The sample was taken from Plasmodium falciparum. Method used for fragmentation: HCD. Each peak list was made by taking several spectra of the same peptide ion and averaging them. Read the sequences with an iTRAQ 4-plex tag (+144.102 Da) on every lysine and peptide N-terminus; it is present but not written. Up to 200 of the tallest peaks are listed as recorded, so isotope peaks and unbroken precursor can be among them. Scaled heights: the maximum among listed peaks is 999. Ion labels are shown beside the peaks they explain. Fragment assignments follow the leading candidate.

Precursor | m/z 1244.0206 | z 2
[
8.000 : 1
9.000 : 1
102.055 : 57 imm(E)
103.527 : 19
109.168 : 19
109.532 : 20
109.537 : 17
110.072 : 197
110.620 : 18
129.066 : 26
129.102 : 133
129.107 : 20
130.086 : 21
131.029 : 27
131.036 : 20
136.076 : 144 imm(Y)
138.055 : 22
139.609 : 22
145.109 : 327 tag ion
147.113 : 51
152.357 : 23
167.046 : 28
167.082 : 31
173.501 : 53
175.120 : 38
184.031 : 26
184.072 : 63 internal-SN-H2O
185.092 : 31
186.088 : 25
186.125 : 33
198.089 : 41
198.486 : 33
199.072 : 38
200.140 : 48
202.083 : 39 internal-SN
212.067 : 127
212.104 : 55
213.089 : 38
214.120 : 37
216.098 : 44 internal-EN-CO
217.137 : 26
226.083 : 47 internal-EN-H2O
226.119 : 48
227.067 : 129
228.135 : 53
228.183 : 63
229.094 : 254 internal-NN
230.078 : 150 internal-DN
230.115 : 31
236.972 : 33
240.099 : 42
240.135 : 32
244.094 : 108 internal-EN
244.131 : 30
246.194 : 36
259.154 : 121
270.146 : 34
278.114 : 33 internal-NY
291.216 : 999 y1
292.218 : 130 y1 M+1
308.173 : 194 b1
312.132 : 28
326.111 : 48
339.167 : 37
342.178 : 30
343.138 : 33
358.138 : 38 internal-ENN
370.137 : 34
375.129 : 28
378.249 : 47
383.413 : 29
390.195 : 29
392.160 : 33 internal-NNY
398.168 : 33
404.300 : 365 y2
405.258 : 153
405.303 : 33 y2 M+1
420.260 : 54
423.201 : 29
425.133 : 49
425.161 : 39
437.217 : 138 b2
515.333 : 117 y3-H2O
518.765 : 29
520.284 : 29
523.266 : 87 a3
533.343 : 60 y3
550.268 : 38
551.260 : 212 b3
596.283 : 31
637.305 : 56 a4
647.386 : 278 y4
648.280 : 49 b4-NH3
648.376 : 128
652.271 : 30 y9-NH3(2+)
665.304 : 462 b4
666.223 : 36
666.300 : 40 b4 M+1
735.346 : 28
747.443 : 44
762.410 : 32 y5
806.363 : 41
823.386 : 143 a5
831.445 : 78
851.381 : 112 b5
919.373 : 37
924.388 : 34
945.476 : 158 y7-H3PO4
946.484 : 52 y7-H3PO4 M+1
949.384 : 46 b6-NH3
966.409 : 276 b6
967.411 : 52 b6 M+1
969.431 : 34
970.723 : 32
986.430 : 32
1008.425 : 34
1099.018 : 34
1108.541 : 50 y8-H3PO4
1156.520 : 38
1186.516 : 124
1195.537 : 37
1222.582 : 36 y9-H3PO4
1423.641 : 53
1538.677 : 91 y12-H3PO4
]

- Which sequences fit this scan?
  1) YENNWDSNNYNS[Phospho]DNEIK (secure, 99%)

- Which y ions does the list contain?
  y1, y2, y3, y4 and y5.

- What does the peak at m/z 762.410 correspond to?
  That's y5 at m/z 762.410, in other words the last 5 residues (DNEIK), charge 1+.

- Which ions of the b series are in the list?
  b1, b2, b3, b4, b5 and b6.